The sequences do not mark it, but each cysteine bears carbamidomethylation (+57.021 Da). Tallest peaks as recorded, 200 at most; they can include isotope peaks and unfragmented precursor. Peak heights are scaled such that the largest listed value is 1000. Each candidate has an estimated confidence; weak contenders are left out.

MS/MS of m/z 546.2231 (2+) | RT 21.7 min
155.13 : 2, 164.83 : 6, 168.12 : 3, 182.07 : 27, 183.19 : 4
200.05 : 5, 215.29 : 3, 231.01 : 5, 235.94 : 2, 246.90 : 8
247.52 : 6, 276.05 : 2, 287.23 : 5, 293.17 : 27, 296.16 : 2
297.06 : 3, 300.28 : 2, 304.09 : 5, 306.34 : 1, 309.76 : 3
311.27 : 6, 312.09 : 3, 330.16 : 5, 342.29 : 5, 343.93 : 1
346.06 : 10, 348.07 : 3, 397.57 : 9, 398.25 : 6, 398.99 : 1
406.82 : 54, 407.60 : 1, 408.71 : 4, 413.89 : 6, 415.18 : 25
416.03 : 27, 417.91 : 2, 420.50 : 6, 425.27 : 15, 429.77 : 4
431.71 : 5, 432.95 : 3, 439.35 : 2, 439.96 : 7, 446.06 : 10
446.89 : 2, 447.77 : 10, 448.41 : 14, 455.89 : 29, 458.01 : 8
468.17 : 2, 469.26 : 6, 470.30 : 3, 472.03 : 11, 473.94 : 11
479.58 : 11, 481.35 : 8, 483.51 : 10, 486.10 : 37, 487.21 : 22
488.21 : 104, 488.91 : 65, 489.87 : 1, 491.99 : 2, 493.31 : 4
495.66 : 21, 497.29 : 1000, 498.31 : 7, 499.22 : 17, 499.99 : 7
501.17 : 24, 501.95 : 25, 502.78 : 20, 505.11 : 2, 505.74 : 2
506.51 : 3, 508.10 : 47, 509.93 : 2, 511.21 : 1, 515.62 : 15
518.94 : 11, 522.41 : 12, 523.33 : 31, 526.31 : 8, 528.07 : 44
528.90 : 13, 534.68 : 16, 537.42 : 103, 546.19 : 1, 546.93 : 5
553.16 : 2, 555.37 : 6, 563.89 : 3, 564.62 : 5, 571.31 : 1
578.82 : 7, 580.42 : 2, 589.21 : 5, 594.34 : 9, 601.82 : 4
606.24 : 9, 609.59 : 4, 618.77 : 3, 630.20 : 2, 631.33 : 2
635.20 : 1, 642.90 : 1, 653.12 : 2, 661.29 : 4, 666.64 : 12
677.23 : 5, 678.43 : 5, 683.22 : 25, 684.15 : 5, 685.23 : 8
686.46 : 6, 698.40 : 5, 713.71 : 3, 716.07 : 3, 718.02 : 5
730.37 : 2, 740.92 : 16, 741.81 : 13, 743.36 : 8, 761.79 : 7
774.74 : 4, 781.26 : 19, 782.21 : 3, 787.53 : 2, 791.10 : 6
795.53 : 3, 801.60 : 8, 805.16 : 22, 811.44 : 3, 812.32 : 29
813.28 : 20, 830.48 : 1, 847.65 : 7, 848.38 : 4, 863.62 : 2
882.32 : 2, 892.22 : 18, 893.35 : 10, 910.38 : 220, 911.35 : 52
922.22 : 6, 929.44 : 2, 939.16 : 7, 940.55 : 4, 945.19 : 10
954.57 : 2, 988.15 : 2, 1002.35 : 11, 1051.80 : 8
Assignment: KASQAS[Phospho]QEY - 0.99
Mass error: -1.4 ppm
Share of listed intensity explained: 60%
Backbone bonds with an ion: 4 of 8
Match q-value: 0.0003
Protein match: Histone H2AX (H2ax, P27661)
Observed mass: 1090.432 Da
Order not shown by the fragments: K1-S3, S6-E8
What each peak is: y6 = 805.16 | b4 = 415.18 | b5 = 486.10 | b8 = 910.38 | b8++ = 455.89 | y2-H2O = 293.17 | y4-H3PO4 = 508.10 | b7-H3PO4 = 683.22 | b8-H3PO4 = 812.32 | b8-H3PO4++ = 406.82 | parent-H3PO4++ = 497.29 | parent-H2O++ = 537.42 | b7-H3PO4 iso1 = 684.15 | b8-H3PO4 iso1 = 813.28 | b8 iso1 = 911.35

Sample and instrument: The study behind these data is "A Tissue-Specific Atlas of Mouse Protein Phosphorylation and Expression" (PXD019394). Material from Mus musculus was analysed. Recorded for this sample: run type: fraction series; material: testis; extract: phosphopeptides, SCX-IMAC enrichment; fraction: 6. Proteins were digested with trypsin. Acquired on LTQ Orbitrap with CID. The fragment scans are low resolution (about ±0.5 m/z).